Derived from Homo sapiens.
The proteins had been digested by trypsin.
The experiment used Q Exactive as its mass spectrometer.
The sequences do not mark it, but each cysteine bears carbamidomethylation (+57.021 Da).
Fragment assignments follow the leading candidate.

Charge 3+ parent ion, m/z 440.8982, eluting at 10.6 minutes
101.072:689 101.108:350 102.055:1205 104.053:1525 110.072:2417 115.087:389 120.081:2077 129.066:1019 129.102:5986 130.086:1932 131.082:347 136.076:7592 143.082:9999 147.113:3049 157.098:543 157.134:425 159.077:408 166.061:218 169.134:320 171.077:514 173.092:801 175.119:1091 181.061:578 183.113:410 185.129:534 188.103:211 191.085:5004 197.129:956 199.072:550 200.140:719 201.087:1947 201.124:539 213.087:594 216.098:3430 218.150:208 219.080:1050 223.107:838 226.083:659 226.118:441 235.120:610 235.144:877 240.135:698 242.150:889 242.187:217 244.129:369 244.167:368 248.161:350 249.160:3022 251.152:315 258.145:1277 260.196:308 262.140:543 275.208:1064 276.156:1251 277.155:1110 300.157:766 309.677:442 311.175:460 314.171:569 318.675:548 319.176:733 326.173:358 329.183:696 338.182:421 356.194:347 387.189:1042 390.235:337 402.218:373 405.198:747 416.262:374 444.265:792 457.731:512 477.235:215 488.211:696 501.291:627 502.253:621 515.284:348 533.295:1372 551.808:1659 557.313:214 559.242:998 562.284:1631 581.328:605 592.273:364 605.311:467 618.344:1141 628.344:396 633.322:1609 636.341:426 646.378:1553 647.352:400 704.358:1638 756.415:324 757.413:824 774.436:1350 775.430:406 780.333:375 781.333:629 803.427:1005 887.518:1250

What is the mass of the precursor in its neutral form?
Multiplying (m/z − 1.00728) by 3 gives a neutral mass of 1319.673 Da.

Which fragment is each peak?
147.113 → y1
276.156 → y2
405.198 → y3
533.295 → y4
646.378 → y5
774.436 → y6
887.518 → y7
444.265 → y7^2+
501.291 → y8^2+
551.808 → y9^2+
219.080 → b2
129.102 → y1-H2O
130.086 → y1-NH3
258.145 → y2-H2O
387.189 → y3-H2O
515.284 → y4-H2O
757.413 → y6-NH3
191.085 → a2
329.183 → TNL internal
356.194 → NLQ internal
101.072 → imm. Q
101.108 → imm. K
102.055 → imm. E
104.053 → imm. M

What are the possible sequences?
* SMTNLQIKEEK (0.99)